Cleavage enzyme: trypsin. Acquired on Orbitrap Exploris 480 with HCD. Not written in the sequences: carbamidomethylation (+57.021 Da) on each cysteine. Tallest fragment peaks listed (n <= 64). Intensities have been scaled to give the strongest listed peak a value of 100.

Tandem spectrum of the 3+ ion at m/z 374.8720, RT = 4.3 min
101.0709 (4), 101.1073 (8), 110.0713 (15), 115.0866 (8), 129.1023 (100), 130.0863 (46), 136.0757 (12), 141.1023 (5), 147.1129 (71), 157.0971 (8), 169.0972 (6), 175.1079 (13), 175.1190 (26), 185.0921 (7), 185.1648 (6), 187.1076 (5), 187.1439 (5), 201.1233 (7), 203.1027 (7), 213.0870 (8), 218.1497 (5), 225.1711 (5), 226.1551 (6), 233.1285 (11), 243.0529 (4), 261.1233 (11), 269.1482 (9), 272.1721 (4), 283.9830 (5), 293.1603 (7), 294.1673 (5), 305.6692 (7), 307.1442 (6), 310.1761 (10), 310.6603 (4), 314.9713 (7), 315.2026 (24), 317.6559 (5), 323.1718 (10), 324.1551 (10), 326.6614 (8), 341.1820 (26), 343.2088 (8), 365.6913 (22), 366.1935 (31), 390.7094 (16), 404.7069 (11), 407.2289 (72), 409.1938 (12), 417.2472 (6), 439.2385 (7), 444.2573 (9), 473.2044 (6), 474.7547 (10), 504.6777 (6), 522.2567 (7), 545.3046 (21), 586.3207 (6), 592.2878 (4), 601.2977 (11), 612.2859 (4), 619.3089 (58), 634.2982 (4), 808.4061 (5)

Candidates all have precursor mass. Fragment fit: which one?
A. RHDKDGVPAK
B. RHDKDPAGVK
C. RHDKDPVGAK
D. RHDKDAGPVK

A, peptide RHDKDGVPAK. How many b and y ions match? 10 for A, 6 for B, 7 for C and 6 for D.

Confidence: near certain, 99%
Peak assignments: y1 (147.1129); y2 (218.1497); y3 (315.2026); y6 (586.3207); b2 (294.1673); b3 (409.1938); b4^2 (269.1482); b5^2 (326.6614); b7 (808.4061); b7^2 (404.7069); y1-18 (129.1023); y1-17 (130.0863); y2-17 (201.1233); b5-18^2 (317.6559); imm. K (101.1073); imm. H (110.0713)